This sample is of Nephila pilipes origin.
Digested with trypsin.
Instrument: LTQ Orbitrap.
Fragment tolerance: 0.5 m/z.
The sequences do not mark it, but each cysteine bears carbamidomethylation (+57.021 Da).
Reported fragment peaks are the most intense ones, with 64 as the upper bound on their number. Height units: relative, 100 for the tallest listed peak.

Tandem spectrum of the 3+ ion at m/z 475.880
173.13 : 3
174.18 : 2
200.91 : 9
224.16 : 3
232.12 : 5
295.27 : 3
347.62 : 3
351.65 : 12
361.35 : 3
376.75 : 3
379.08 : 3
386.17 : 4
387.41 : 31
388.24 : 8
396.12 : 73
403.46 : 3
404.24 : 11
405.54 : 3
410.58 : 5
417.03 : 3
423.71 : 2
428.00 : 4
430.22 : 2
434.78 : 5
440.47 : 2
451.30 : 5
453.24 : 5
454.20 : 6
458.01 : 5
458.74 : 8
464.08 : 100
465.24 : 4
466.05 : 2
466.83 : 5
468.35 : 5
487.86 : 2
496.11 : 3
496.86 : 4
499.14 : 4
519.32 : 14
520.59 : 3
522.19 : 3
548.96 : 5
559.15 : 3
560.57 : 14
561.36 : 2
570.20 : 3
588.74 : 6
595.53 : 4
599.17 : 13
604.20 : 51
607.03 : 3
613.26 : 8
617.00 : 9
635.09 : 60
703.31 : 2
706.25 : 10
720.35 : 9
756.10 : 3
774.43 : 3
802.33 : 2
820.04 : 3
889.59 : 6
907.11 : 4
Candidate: AESFSIANSDGN(deam)GR
Estimated confidence: confident
Next best: none found
Elemental formula: C57H88N18O25
Intensity explained: 36%
Backbone bonds with an ion: 7 of 13
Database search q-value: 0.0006
Species: Nephila pilipes
Peak identities: 232.12: y2 | 404.24: y4 | 519.32: y5 | 720.35: y7 | 396.12: y8²⁺ | 613.26: y12²⁺ | 200.91: b2 | 522.19: b5 | 635.09: b6 | 706.25: b7 | 351.65: y7-H2O²⁺ | 173.13: a2